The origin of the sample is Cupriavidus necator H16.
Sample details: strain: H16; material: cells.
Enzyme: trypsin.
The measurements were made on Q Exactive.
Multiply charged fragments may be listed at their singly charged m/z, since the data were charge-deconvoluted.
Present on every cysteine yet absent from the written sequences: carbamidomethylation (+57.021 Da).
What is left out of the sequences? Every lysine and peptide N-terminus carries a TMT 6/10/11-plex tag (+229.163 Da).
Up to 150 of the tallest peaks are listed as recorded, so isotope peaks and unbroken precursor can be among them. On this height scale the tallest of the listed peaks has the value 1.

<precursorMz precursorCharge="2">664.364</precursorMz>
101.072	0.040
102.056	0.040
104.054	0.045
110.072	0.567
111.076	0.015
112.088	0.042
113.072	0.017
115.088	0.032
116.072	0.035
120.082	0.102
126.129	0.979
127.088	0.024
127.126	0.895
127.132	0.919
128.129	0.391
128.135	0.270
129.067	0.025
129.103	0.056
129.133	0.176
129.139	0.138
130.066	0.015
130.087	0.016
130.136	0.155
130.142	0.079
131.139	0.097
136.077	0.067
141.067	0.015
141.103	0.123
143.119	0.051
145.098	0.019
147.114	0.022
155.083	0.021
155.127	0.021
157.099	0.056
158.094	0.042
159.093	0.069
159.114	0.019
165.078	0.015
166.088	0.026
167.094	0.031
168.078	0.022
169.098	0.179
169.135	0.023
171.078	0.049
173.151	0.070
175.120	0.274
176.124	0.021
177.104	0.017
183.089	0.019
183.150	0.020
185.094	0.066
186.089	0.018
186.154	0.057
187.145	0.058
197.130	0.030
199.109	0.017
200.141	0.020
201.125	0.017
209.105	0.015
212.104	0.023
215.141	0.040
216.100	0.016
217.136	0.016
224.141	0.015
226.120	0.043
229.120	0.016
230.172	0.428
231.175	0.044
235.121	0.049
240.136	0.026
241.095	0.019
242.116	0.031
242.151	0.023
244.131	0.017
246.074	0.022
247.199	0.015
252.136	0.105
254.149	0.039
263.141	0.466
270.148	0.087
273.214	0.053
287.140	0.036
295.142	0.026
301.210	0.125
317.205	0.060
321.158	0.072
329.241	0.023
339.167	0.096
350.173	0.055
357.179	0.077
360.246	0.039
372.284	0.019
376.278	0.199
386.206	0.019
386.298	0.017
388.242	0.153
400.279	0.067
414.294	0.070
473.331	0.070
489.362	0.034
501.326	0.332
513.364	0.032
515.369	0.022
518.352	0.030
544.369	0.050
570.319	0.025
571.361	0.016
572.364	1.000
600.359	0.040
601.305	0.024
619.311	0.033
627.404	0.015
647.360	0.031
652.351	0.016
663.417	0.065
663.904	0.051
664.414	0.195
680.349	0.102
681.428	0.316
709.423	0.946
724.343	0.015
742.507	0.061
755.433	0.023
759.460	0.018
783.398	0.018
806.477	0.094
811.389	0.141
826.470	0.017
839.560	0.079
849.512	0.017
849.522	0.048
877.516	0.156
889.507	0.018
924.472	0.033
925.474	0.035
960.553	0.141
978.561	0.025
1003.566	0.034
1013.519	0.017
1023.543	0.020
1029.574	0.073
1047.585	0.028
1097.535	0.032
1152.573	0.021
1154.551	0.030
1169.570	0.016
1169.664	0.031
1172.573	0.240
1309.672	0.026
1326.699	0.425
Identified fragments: imm H (110.072); imm H 13C (111.076); imm F (120.082); reporter ion (126.129); reporter ion (127.126); reporter ion (127.132); reporter ion (128.129); reporter ion (128.135); reporter ion (129.133); reporter ion (129.139); reporter ion (130.136); reporter ion (130.142); reporter ion (131.139); internal-PA-CO (141.103); internal-SP-CO (157.099); y1 (166.088); internal-PA (169.098); internal-SP (185.094); internal-AH (209.105); tag ion (230.172); tag ion 13C (231.175); internal-HP (235.121); internal-PAT-H2O (252.136); y2 (263.141); internal-PAT (270.148); b1 (317.205); y3 (350.173); internal-PATS (357.179); a2 (360.246); b2 (388.242); a3 (473.331); b3 (501.326); a4 (544.369); b4 (572.364); y6-H2O (601.305); y6 (619.311); a5 (681.428); b5 (709.423); b6 (806.477); a7 (849.522); b7 (877.516); b8-H2O (960.553); b8 (978.561); b9-H2O (1047.585)
Interpretation: SALAHPATSPF
ID confidence: confident
Close rivals: none close
Share of listed intensity explained: 68%; Bond coverage: 10 of 10; Protein: Transketolase (tktA, Q0K6Z9); Position in protein: 2-12; Protein's organism: Cupriavidus necator; Neutral mass: 1326.713 Da